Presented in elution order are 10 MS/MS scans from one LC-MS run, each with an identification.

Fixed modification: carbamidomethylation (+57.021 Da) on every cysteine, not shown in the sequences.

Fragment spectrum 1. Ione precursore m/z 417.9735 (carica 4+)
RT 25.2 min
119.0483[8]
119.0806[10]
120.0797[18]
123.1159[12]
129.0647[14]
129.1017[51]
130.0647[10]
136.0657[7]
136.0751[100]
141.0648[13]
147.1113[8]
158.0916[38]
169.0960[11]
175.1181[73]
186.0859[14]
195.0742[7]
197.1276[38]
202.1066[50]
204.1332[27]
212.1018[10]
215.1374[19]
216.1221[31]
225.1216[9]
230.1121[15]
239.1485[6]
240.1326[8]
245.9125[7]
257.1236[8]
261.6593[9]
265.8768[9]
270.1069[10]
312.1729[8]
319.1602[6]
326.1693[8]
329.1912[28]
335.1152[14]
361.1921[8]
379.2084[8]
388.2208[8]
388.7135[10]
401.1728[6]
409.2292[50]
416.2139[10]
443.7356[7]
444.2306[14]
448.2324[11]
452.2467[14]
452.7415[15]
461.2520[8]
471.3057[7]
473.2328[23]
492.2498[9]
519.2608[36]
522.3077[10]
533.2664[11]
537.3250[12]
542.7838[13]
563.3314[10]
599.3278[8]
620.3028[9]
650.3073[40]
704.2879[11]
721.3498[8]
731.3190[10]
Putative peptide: EITQLYQQQKPHR
P(correct): 0.99
Bonds covered: 7 of 12; Precursor neutral mass: 1667.865 Da; Order taken from the database: E1-Q4
What each peak is:
136.0751	imm Y
158.0916	y1-NH3
175.1181	y1
215.1374	a2
225.1216	b2-H2O
312.1729	y2
326.1693	b3-H2O
388.7135	y6-NH3 2+
409.2292	y3
452.7415	y7-NH3 2+
461.2520	y7 2+
533.2664	int. QLYQ
537.3250	y4
542.7838	y8 2+
599.3278	y9 2+

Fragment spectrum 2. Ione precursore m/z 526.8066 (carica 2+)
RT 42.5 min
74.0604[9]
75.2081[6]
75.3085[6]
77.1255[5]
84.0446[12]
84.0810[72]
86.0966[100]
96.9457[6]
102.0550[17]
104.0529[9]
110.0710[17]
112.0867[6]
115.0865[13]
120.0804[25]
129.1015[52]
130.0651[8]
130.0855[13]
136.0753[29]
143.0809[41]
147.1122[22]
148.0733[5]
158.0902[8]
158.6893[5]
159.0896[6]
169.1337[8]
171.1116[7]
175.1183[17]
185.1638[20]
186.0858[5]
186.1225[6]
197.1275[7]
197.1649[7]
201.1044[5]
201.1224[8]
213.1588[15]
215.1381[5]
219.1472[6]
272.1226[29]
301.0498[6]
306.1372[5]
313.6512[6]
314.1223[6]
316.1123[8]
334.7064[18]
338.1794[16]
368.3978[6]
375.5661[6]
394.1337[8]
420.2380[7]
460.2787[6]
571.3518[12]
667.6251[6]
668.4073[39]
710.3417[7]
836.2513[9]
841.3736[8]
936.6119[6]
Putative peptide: AAEIPPSLVR
P(correct): 0.99
Bonds covered: 5 of 9; Precursor neutral mass: 1051.599 Da; Order taken from the database: P6-V9
What each peak is:
84.0446	imm E-H2O
86.0966	imm L/I
102.0550	imm E
112.0867	imm R-NH3
115.0865	a2
143.0809	b2
158.0902	y1-NH3
175.1183	y1
272.1226	b3
334.7064	y6 2+
571.3518	y5
668.4073	y6

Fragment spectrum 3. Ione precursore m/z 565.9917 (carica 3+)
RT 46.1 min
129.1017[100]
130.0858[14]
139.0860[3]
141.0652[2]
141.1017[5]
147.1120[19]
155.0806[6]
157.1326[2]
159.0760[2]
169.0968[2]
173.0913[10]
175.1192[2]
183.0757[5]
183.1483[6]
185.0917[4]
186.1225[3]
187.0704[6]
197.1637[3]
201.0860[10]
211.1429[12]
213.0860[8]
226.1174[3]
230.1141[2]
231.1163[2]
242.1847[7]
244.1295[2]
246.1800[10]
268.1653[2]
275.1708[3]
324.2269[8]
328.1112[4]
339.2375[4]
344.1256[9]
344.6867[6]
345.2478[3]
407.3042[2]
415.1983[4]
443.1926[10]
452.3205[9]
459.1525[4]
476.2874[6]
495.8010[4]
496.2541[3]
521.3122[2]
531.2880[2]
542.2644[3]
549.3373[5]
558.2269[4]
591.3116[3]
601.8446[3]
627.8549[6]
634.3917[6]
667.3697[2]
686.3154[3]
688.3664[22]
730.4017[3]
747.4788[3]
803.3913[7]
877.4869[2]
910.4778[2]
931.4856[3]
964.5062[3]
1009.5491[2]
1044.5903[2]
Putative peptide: EAIKPLLKDPDMVVK
P(correct): 0.99
Bonds covered: 10 of 14; Precursor neutral mass: 1694.953 Da; Order taken from the database: E1-A2, I3-K4, P5-L7
What each peak is:
129.1017	y1-H2O
130.0858	y1-NH3
147.1120	y1
173.0913	a2
183.0757	b2-H2O
201.0860	b2
246.1800	y2
324.2269	int. PLL
328.1112	int. DPD
339.2375	int. IKP
344.1256	int. PDM
344.6867	y6 2+
345.2478	y3
443.1926	int. PDMV
452.3205	int. IKPL
459.1525	int. DPDM
476.2874	y4
495.8010	b9-H2O 2+
542.2644	int. PDMVV
591.3116	y5
601.8446	b11-H2O 2+
627.8549	y11 2+
634.3917	b6-H2O
688.3664	y6
747.4788	b7-H2O
803.3913	y7
931.4856	y8

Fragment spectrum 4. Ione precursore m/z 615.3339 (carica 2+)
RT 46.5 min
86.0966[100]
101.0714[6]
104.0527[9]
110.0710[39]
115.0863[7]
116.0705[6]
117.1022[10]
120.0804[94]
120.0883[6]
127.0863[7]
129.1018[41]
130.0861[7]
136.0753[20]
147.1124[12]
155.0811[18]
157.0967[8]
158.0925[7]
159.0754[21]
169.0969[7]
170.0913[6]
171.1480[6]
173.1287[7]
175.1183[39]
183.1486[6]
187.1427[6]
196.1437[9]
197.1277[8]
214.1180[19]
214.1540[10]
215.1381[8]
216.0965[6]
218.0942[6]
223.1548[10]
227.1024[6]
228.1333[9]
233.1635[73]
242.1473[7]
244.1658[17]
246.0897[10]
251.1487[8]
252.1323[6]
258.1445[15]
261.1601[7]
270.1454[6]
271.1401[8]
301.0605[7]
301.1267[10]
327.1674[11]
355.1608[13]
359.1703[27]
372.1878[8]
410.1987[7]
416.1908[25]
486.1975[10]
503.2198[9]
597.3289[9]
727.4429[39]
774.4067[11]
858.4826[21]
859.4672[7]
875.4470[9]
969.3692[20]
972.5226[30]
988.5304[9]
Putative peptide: TGVNMLPATVAR
P(correct): 0.90
Bonds covered: 5 of 11; Precursor neutral mass: 1228.653 Da; Order taken from the database: T1-G2, L6-A11
What each peak is:
86.0966	imm L/I
104.0527	imm M
158.0925	y1-NH3
159.0754	b2
175.1183	y1
252.1323	int. PAT-H2O
258.1445	b3
270.1454	int. PAT
271.1401	int. GVN
355.1608	b4-NH3
359.1703	int. NML
372.1878	b4
486.1975	b5-NH3
503.2198	b5
597.3289	y6-NH3
727.4429	y7
858.4826	y8
972.5226	y9

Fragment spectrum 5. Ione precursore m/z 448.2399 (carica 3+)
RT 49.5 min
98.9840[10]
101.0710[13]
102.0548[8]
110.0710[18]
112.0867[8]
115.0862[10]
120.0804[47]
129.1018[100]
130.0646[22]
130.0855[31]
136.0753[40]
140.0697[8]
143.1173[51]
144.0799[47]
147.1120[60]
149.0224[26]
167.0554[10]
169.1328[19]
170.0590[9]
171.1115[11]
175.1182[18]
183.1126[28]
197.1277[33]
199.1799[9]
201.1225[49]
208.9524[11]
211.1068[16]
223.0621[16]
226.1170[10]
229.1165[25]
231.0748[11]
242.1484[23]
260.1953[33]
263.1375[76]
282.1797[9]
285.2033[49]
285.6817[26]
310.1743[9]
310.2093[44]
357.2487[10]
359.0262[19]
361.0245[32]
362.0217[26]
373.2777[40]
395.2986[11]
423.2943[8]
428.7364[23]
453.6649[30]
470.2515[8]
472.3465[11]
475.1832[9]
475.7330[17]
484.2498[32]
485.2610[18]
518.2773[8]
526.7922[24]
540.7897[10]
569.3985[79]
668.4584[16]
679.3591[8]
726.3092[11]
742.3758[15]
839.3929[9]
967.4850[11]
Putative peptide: KLDNRDPQLPF
P(correct): 0.90
Bonds covered: 3 of 10; Precursor neutral mass: 1341.698 Da; Order taken from the database: K1-D6, P7-Q8, P10-F11
What each peak is:
101.0710	imm Q
112.0867	imm R-NH3
120.0804	imm F
263.1375	y2
475.7330	b8-NH3 2+
484.2498	b8 2+
540.7897	b9 2+
742.3758	b6
967.4850	b8

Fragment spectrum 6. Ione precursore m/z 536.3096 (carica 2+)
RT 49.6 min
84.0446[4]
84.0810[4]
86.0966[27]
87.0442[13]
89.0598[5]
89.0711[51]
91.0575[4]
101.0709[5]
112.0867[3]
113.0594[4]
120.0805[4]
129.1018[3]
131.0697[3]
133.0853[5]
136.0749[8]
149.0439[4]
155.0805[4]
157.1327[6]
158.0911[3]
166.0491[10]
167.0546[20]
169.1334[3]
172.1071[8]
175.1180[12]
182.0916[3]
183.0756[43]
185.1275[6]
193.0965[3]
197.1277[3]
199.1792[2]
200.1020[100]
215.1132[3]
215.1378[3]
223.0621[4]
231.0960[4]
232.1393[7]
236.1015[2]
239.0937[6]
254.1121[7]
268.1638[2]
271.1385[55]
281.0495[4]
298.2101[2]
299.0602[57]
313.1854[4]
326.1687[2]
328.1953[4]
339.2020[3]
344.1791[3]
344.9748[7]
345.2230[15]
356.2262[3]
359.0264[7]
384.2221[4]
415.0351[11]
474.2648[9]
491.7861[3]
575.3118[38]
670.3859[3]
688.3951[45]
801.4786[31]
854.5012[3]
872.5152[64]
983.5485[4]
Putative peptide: AQALLTELGR
P(correct): 0.99
Bonds covered: 8 of 9; Precursor neutral mass: 1070.605 Da; Order taken from the database: A1-Q2
What each peak is:
84.0446	imm E-H2O
86.0966	imm L/I
101.0709	imm Q
112.0867	imm R-NH3
157.1327	int. AL-CO
158.0911	y1-NH3
172.1071	a2
175.1180	y1
182.0916	b2-H2O
183.0756	b2-NH3
185.1275	int. AL
197.1277	int. LT-H2O
200.1020	b2
215.1132	y2-NH3
215.1378	int. LT
231.0960	int. TE
232.1393	y2
254.1121	b3-NH3
271.1385	b3
298.2101	int. ALL
313.1854	int. QAL
326.1687	int. LTE-H2O
328.1953	y3-NH3
344.1791	int. LTE
345.2230	y3
356.2262	a4
384.2221	b4
474.2648	y4
491.7861	y9-H2O 2+
575.3118	y5
670.3859	y6-H2O
688.3951	y6
801.4786	y7
854.5012	y8-H2O
872.5152	y8
983.5485	y9-NH3

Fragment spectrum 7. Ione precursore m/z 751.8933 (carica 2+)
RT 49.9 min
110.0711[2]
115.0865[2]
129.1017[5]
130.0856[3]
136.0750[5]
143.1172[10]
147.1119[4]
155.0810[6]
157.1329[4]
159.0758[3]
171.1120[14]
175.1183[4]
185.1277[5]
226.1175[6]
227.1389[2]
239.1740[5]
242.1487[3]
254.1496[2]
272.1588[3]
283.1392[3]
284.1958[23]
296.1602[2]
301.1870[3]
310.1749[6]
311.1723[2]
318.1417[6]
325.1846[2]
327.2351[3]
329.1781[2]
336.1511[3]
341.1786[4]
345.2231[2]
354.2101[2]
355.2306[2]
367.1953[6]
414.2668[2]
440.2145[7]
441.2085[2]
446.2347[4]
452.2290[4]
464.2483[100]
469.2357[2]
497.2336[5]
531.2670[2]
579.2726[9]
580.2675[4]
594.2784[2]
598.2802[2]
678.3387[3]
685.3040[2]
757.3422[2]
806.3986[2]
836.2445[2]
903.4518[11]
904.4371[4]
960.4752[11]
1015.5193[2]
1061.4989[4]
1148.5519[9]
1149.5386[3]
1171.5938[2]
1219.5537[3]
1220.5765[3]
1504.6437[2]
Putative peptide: GLIASTGPQVDPGYK
P(correct): 0.99
Bonds covered: 13 of 14; Precursor neutral mass: 1501.772 Da; Order taken from the database: G1-L2
What each peak is:
129.1017	y1-H2O
130.0856	y1-NH3
136.0750	imm Y
143.1172	a2
147.1119	y1
155.0810	int. GP
157.1329	int. IA-CO
159.0758	int. AS
171.1120	b2
185.1277	int. IA
226.1175	int. PQ
254.1496	int. IAS-H2O
272.1588	int. IAS
283.1392	int. GPQ
284.1958	b3
310.1749	y2
318.1417	int. PGY
325.1846	int. PQV
327.2351	a4
355.2306	b4
367.1953	y3
440.2145	int. PQVD
446.2347	y4-H2O
452.2290	y8 2+
464.2483	y4
531.2670	y10 2+
579.2726	y5
678.3387	y6
806.3986	y7
903.4518	y8
960.4752	y9
1148.5519	y11

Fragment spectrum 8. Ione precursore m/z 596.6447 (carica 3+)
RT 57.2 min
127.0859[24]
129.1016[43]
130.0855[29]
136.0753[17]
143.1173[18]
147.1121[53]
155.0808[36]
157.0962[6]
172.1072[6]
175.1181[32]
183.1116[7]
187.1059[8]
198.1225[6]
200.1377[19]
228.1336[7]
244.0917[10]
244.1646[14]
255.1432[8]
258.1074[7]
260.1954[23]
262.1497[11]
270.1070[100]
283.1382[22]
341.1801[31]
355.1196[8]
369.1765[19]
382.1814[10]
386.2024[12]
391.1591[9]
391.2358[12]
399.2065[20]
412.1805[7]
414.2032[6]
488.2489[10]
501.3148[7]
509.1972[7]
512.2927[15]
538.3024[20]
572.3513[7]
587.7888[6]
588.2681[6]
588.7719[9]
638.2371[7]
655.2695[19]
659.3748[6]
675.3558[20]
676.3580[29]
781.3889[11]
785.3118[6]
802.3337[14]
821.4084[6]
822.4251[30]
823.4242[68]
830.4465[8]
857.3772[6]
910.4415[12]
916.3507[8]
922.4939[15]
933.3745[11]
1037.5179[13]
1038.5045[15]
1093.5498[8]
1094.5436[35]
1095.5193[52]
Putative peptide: AGDGLIGVSTSGNSANLVR
P(correct): 0.90
Bonds covered: 7 of 18; Precursor neutral mass: 1786.912 Da; Order taken from the database: A1-D3, G4-L5, I6-S11, G12-N13, N16-V18
What each peak is:
175.1181	y1
244.0917	b3
386.2024	a5
414.2032	b5
501.3148	y4
572.3513	y5
659.3748	y6
830.4465	y8

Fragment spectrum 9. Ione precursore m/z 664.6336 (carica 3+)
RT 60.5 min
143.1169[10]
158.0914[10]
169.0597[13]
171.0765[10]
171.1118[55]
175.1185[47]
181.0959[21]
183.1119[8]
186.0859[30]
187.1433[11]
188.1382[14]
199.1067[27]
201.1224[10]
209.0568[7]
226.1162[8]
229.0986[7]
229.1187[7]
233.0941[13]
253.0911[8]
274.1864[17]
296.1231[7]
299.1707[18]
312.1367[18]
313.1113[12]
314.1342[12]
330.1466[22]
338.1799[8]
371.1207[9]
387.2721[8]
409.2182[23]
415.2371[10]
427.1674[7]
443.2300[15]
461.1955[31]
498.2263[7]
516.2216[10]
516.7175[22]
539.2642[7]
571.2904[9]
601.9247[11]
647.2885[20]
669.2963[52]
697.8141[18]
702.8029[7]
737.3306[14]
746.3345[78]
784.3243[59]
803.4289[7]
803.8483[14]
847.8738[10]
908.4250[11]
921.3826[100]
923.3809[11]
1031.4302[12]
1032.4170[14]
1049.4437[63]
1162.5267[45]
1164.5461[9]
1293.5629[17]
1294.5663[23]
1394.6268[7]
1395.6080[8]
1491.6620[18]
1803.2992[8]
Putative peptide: LGQSDPTMLQHDMEAYR
P(correct): 0.99
Bonds covered: 14 of 16; Precursor neutral mass: 1990.879 Da; Order taken from the database: L1-G2, M13-E14
What each peak is:
143.1169	a2
158.0914	y1-NH3
171.1118	b2
175.1185	y1
181.0959	int. PT-H2O
186.0859	int. GQ
199.1067	int. PT
233.0941	int. TM
253.0911	int. HD
296.1231	int. DPT-H2O
299.1707	b3
312.1367	int. PTM-H2O
314.1342	int. DPT
330.1466	int. PTM
338.1799	y2
409.2182	y3
443.2300	int. PTML
461.1955	y7 2+
516.2216	y8-H2O 2+
516.7175	y8-NH3 2+
571.2904	int. PTMLQ
647.2885	y10 2+
669.2963	y5
697.8141	y11 2+
737.3306	y12-H2O 2+
746.3345	y12 2+
784.3243	y6
803.8483	y13 2+
921.3826	y7
1031.4302	y8-H2O
1032.4170	y8-NH3
1049.4437	y8
1162.5267	y9
1293.5629	y10
1294.5663	y10 iso1
1394.6268	y11
1491.6620	y12

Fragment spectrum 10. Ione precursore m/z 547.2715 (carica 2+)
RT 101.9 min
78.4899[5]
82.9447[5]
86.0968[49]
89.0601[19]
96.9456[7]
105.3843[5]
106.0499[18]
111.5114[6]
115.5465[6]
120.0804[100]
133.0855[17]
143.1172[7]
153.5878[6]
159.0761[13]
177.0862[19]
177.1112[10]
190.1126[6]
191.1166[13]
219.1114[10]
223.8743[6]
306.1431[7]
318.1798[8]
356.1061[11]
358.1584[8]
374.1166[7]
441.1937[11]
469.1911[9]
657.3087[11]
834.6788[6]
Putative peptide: EEDILGIFAS
P(correct): 0.90
Bonds covered: 4 of 9; Precursor neutral mass: 1092.528 Da; Order taken from the database: E1-D3, I4-G6, I7-F8
What each peak is:
86.0968	imm L/I
106.0499	y1
120.0804	imm F
159.0761	y2-H2O
177.0862	y2
191.1166	int. FA-CO
219.1114	int. FA
306.1431	y3-H2O
318.1798	int. GIF
356.1061	b3-H2O
358.1584	int. EDI
374.1166	b3
469.1911	b4-H2O
657.3087	b6

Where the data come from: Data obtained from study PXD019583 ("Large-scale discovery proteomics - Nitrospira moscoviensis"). Species: Nitrospira moscoviensis. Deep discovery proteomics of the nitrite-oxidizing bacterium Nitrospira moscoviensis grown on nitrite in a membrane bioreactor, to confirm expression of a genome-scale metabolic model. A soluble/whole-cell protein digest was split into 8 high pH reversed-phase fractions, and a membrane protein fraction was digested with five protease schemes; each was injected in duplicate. Sample conditions: run type: fraction series; strain: M-1; genome: NZ_CP011801.1; material: cells; medium: NOB mineral salts medium with nitrite; setting: membrane bioreactor, steady state; extract: soluble protein fraction, high pH reversed-phase fractionated; fraction: high pH fraction 4. Protease: trypsin. Mass spectrometer: Q Exactive.